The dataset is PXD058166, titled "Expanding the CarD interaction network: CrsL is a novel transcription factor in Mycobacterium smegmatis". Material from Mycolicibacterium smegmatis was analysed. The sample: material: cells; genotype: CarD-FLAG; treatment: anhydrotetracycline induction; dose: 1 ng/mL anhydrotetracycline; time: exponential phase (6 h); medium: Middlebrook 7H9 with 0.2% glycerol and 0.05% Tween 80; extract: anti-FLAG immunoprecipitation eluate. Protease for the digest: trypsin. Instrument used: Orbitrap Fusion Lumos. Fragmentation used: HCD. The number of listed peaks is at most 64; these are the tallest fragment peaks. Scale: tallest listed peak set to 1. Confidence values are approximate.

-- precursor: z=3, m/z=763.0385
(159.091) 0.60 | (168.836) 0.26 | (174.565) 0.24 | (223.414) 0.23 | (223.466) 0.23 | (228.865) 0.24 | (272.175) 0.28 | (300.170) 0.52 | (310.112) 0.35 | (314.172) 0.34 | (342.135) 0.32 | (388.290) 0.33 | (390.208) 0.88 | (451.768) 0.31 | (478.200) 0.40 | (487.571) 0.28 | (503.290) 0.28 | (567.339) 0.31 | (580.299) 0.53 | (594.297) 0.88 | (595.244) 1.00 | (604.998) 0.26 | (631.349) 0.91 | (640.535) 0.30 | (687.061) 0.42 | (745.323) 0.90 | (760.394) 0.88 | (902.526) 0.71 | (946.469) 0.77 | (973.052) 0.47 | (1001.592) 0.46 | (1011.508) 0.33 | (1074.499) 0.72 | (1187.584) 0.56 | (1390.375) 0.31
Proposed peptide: LWLAEEGDIDAQWEQLSQR
Confidence: 0.90
Mods: none
Elemental formula: C101H151N27O34
Monoisotopic mass: 2286.0917 Da
Intensity explained: 32%
Backbone bonds with an ion: 6 of 18
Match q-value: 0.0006
Protein: Fatty acid synthase (MSMEI_4637, I7GCU8)
Organism: Mycolicibacterium smegmatis
Precursor neutral mass: 2286.094 Da
Order not fixed by the main ion series: L1-W2, L3-Q12, S17-R19
Fragment matches: 159.091: W immonium; 272.175: a2; 300.170: b2; 314.172: internal LAE; 390.208: y3; 503.290: y4; 631.349: y5; 760.394: y6; 946.469: y7